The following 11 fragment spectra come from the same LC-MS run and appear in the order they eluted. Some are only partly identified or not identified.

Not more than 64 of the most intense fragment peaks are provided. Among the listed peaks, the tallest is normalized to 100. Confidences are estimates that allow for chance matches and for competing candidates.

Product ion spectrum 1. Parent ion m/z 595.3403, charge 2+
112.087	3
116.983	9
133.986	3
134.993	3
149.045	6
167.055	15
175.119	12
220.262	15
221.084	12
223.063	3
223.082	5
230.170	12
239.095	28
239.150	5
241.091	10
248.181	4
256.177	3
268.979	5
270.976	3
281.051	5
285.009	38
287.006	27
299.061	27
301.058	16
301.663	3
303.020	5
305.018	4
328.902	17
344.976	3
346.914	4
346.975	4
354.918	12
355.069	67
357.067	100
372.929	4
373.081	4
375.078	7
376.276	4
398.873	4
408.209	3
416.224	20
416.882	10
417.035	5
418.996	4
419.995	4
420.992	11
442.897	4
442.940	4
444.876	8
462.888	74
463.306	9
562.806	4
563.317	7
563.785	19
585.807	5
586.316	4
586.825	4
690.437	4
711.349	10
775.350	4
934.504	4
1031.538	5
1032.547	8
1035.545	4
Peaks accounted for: Imm-R-NH3 at 112.087; intact tag at 230.170; b2-NH3 at 239.150; b2 at 256.177; y1 at 376.276; y2 at 463.306; p-NH3++ at 586.825; y4 at 690.437; y6 at 934.504
Putative peptide: VRDENISK[TMT6plex] (65%)

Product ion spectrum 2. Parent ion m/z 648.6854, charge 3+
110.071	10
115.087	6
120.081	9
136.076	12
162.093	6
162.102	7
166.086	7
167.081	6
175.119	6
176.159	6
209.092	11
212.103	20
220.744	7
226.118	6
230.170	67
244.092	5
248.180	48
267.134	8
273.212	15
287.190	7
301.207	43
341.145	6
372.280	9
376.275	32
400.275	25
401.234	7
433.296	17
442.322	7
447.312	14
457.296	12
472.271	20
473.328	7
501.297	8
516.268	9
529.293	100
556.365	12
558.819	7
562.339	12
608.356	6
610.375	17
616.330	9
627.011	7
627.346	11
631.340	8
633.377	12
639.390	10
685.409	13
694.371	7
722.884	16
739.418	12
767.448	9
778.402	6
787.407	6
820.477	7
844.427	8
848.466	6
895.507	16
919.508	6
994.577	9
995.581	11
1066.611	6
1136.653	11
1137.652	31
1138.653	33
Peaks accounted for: Imm-Y at 136.076; intact tag at 230.170; y1 at 376.275; y2 at 433.296; b2 at 442.322; y3 at 562.339; p-CH4SO+++ at 627.011; p-CH4SO+++ iso1 at 627.346; y4 at 633.377; b5 at 820.477
Putative peptide: [TMT6plex]-LVSYQNQTM[Oxidation]AEGK[TMT6plex] picked at isotope +1 (75%)

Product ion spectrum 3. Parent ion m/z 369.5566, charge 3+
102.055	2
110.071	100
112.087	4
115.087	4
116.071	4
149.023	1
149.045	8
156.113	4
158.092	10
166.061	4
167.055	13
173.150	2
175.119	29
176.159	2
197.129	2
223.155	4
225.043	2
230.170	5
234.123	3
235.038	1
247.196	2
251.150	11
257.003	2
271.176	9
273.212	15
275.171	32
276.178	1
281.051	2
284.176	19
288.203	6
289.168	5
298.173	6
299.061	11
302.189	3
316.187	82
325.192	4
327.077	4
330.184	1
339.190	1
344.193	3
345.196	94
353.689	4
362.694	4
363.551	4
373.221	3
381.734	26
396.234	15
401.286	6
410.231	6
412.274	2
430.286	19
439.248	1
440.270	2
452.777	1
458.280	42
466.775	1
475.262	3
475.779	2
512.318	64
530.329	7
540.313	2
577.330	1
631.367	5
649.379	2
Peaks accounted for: Imm-H at 110.071; Imm-R-NH3 at 112.087; y1-NH3 at 158.092; y1 at 175.119; int LH-CO at 223.155; intact tag at 230.170; int LH at 251.150; y2-NH3 at 271.176; y2 at 288.203; b3-H2O++ at 289.168; b3++ at 298.173; y5-H2O++ at 316.187; y5++ at 325.192; b1 at 345.196; b4++ at 353.689; p-H2O+++ at 363.551; y6-NH3++ at 373.221; y6++ at 381.734; y3 at 401.286; b5++ at 410.231; a2 at 430.286; b2-H2O at 440.270; b2 at 458.280; b6++ at 466.775; int LHE[Dehydrated]L at 475.262; y4 at 512.318; b3-H2O at 577.330; y5-H2O at 631.367; y5 at 649.379
Putative peptide: [TMT6plex]-DLHE[Dehydrated]LLR (85%)
Precursor error: +3.0 ppm
Cleavages seen: 6 of 6
Protein match: Adenylyl-sulfate reductase subunit alpha (DQK91_00230, A0A6P1ZPA3)
Organism: Oceanidesulfovibrio marinus

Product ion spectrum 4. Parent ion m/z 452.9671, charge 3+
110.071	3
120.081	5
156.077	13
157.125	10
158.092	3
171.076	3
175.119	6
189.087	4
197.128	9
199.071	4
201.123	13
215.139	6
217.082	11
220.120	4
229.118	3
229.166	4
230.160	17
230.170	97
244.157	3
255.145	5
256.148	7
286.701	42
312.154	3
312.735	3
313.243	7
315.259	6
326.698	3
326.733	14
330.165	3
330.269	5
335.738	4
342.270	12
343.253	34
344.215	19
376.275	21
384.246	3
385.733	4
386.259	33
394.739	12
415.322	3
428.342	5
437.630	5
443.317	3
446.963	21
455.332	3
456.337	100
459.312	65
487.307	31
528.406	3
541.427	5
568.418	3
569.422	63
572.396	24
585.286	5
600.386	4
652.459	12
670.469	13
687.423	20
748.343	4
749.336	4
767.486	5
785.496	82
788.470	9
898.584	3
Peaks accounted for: int TD-CO at 189.087; int IT-H2O at 197.128; int TD-H2O at 199.071; int IT at 215.139; int TD at 217.082; intact tag at 230.170; y3++ at 286.701; int ITD-H2O at 312.154; a1 at 315.259; int ITD at 330.165; b1 at 343.253; y4++ at 344.215; y5-H2O++ at 385.733; y5++ at 394.739; a2 at 428.342; p-H2O+++ at 446.963; b2 at 456.337; a3 at 541.427; b3 at 569.422; y3 at 572.396; b4-H2O at 652.459; b4 at 670.469; y4 at 687.423; b5-H2O at 767.486; b5 at 785.496; y5 at 788.470
Putative peptide: [TMT6plex]-LIITDVK[TMT6plex]P (95%)
Precursor error: +0.1 ppm
Cleavages seen: 5 of 7
Protein match: HD domain-containing protein (DQK91_01920, A0A6P1ZL83)
Organism: Oceanidesulfovibrio marinus

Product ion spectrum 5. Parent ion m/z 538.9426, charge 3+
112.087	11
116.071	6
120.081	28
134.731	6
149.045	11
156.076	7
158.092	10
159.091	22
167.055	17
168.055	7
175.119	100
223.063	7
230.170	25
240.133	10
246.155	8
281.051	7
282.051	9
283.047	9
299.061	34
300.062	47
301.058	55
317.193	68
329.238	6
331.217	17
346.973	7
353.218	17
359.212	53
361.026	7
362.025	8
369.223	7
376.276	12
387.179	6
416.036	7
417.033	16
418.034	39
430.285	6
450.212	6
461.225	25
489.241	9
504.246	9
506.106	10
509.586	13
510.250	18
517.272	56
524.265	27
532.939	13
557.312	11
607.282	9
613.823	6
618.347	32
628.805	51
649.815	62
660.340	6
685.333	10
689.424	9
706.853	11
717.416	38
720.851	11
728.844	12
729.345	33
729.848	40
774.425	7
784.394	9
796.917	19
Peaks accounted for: Imm-R-NH3 at 112.087; Imm-F at 120.081; y1-NH3 at 158.092; Imm-W at 159.091; y1 at 175.119; intact tag at 230.170; y2 at 246.155; y3 at 317.193; a1 at 331.217; b1 at 359.212; p-H2O+++ at 532.939; b3 at 557.312; y6-NH3 at 607.282; y11++ at 628.805
Putative peptide: [TMT6plex]-EPTWTFIGDAAR with a sodium ion in place of a proton (+21.982 Da); the site is not settled (30%)

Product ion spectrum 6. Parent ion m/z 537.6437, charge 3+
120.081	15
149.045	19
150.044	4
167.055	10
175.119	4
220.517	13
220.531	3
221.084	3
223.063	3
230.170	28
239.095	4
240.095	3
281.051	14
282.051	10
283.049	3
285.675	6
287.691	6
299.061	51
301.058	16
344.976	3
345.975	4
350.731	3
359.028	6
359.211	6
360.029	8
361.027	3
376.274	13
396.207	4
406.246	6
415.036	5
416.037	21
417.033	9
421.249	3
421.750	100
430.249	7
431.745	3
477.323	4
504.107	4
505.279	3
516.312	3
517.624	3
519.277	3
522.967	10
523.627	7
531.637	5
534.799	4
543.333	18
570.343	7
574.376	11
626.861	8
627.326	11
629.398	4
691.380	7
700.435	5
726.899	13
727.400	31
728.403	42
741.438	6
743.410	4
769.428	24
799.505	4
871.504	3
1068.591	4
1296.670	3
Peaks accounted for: no assignments
Putative peptide: no peptide assigned

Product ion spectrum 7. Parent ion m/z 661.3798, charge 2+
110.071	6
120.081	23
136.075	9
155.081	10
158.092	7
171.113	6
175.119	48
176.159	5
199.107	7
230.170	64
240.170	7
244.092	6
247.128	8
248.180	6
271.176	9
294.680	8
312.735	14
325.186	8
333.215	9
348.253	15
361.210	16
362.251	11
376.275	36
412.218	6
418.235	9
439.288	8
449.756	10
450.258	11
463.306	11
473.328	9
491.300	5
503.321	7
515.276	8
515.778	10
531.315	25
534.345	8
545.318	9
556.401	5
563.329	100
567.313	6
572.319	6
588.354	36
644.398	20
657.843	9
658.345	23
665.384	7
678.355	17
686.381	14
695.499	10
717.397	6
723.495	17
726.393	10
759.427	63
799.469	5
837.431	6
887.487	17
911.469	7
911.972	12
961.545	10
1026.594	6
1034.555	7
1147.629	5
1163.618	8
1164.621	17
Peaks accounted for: Imm-F at 120.081; y1-NH3 at 158.092; int GL at 171.113; y1 at 175.119; intact tag at 230.170; int N[Deamidated]Q at 244.092; y2-NH3 at 271.176; a1 at 333.215; b1 at 361.210; b2 at 418.235; a3 at 503.321; b3 at 531.315; y4-H2O at 545.318; y4 at 563.329; b4 at 644.398; y5 at 678.355; b5 at 759.427; b6 at 887.487; y8 at 961.545; b7 at 1034.555; b8 at 1147.629
Putative peptide: [TMT6plex]-MGLIN[Deamidated]QFLR (99%)
Precursor error: +1.8 ppm
Cleavages seen: 8 of 8
Protein match: Iron-sulfur cluster carrier protein (DQK91_17290, A0A6P1ZEL3)
Organism: Oceanidesulfovibrio marinus

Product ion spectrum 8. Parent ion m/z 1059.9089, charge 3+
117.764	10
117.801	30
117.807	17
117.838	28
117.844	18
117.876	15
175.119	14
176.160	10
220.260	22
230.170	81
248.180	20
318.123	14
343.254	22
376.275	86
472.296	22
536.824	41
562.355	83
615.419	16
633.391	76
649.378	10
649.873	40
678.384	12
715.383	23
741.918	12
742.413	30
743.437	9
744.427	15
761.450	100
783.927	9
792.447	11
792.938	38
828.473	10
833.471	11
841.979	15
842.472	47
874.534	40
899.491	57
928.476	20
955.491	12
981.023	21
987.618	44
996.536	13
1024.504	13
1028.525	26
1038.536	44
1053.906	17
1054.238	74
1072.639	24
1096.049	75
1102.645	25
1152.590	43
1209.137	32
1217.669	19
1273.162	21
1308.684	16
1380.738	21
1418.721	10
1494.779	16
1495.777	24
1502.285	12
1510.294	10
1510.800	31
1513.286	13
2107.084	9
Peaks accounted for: intact tag at 230.170; b1 at 343.254; y1 at 376.275; b2 at 472.296; b5++ at 536.824; y2 at 562.355; y3 at 633.391; b7++ at 649.873; b8++ at 678.384; b4 at 715.383; b9++ at 742.413; y4-H2O at 743.437; y4-NH3 at 744.427; y4 at 761.450; b10-H2O++ at 783.927; b10++ at 792.938; b11-H2O++ at 833.471; b11++ at 842.472; y5 at 874.534; b12++ at 899.491; b13++ at 981.023; y6 at 987.618; b14++ at 1038.536; p-H2O+++ at 1053.906; p-NH3+++ at 1054.238; b5 at 1072.639; b15++ at 1096.049; y7 at 1102.645; b16++ at 1152.590; b17++ at 1209.137; y8 at 1217.669; b18++ at 1273.162; b19++ at 1308.684; y9 at 1380.738; y10 at 1494.779; y10 iso1 at 1495.777
Putative peptide: [TMT6plex]-LENEK[TMT6plex]PQ[Deamidated]GQTVNYDDLIQAWK[TMT6plex] (85%)
Precursor error: +2.7 ppm
Cleavages seen: 18 of 20

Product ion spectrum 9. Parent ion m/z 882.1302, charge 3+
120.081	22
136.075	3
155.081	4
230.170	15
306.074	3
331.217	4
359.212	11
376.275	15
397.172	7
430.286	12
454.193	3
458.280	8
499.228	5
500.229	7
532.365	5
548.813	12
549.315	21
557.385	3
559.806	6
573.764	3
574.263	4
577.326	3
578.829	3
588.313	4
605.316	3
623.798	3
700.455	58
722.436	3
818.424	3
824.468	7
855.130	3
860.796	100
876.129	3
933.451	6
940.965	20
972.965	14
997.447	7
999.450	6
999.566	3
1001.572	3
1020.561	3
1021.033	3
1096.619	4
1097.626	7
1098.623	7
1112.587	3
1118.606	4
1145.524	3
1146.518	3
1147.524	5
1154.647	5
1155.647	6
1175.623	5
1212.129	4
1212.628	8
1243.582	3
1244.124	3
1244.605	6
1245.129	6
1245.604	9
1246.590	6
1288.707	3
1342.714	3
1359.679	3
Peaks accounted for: Imm-F at 120.081; Imm-Y at 136.075; intact tag at 230.170; a1 at 331.217; b1 at 359.212; y1 at 376.275; a2 at 430.286; b2 at 458.280; y3 at 532.365; y9++ at 559.806; a3 at 577.326; y10++ at 588.313; b3 at 605.316; y5 at 700.455; b5-CH4SO at 818.424; y14++ at 824.468; p-CH4SO+++ at 860.796; p-H2O+++ at 876.129; b6-CH4SO at 933.451; b6 at 997.447; y9 at 1118.606; y10 at 1175.623; b8 at 1243.582; y11 at 1288.707
Putative peptide: [TMT6plex]-EVM[Oxidation]YNDFVIIGPPSDPAGVK[TMT6plex] + a sodium ion in place of a proton (+21.982 Da) (site open) (90%)
Protein match: Tungsten ABC transporter substrate-binding protein (DQK91_04890, A0A6P1ZKL6)
Organism: Oceanidesulfovibrio marinus

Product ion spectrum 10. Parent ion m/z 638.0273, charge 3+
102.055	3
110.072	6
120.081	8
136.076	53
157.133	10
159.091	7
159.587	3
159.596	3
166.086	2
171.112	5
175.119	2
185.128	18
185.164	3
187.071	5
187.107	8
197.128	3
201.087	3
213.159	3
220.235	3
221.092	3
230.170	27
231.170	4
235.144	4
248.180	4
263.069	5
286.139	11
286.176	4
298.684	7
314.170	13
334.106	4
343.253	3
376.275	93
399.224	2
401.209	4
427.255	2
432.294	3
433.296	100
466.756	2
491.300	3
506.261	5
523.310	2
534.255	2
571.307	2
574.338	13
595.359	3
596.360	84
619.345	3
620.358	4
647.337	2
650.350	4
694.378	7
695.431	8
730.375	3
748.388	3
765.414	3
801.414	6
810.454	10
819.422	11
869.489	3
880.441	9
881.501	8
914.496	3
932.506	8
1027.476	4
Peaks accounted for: Imm-E at 102.055; Imm-Y at 136.076; a2 at 157.133; int LG at 171.112; b2 at 185.128; int LV-CO at 185.164; int AD at 187.071; int AE at 201.087; int LV at 213.159; int GY at 221.092; intact tag at 230.170; int VAD at 286.139; a3 at 286.176; y3++ at 298.684; b3 at 314.170; y1 at 376.275; int LVAD at 399.224; b4 at 427.255; y2 at 433.296; y3 at 596.360; a6 at 619.345; b6 at 647.337; y4 at 695.431; b7-H2O at 730.375; b7 at 748.388; b8-H2O at 801.414; y5 at 810.454; b8 at 819.422; b9-H2O at 914.496; b9 at 932.506
Putative peptide: LAELGYTALVADVYGK[TMT6plex] (99%)
Precursor error: +2.3 ppm
Cleavages seen: 12 of 15

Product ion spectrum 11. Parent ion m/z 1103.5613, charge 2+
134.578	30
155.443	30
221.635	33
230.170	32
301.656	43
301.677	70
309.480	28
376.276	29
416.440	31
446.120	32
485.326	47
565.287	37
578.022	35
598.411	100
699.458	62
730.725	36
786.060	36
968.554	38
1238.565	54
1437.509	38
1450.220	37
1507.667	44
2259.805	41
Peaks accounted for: intact tag at 230.170; b3 at 485.326; y4 at 565.287; b4 at 598.411; b5 at 699.458; b8 at 968.554; y11 at 1238.565; y14 at 1507.667
Putative peptide: [TMT6plex]-GVVLTPGN[Deamidated]GFGEPGEGWFR (80%)

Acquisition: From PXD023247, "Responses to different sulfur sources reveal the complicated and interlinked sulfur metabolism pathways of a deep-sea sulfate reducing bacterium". This sample is of Oceanidesulfovibrio marinus origin. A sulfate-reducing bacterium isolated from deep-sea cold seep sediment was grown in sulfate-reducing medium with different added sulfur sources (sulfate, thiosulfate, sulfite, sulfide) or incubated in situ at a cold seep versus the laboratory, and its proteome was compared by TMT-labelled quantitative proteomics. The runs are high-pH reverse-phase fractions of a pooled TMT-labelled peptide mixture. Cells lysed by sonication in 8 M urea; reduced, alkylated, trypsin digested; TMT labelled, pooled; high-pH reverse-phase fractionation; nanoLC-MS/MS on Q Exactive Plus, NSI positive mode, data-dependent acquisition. Sample details: run type: fraction series; strain: CS1; material: cells. Proteolytic enzyme: trypsin. How were the spectra acquired? On Q Exactive Plus, using HCD.